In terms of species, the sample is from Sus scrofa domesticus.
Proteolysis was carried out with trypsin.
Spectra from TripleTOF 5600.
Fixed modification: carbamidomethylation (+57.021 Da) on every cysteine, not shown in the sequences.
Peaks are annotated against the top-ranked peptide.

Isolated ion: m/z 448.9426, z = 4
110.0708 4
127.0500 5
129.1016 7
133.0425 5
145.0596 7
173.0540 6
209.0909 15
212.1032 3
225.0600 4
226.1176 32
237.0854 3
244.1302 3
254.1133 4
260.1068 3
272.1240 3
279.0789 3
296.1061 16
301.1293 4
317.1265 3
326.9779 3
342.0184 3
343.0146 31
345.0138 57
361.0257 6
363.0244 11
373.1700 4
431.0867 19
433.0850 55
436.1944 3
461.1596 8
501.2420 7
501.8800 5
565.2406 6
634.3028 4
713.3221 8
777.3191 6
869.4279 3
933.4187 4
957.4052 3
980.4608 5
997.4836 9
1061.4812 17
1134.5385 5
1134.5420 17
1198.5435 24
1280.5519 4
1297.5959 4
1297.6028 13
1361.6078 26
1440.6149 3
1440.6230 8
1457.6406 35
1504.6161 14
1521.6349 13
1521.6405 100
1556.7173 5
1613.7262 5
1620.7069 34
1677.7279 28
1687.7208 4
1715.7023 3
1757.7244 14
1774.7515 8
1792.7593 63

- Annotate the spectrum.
  110.0708 [imm H] | 133.0425 [imm C(cam)] | 145.0596 [a_2] | 173.0540 [b_2] | 244.1302 [a_3] | 254.1133 [b_3-18] | 272.1240 [b_3] | 317.1265 [internal-GVC] | 436.1944 [y_3] | 461.1596 [internal-CYH] | 501.2420 [y_4-64] | 565.2406 [y_4] | 713.3221 [y_6-64] | 777.3191 [y_6] | 869.4279 [y_7-64] | 933.4187 [y_7] | 997.4836 [y_8-64] | 1061.4812 [y_8] | 1134.5420 [y_9-64] | 1198.5435 [y_9] | 1297.6028 [y_10-64] | 1361.6078 [y_10] | 1457.6406 [y_11-64] | 1504.6161 [y_11-17] | 1521.6349 [y_11] | 1613.7262 [y_13-64] | 1620.7069 [y_12] | 1677.7279 [y_13] | 1792.7593 [parent]

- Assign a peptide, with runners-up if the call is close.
  DGVCYHQRPDENM(+15.99)R (very strong)

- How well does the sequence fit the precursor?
  Calculated m/z: 448.9427; error: -0.2 ppm.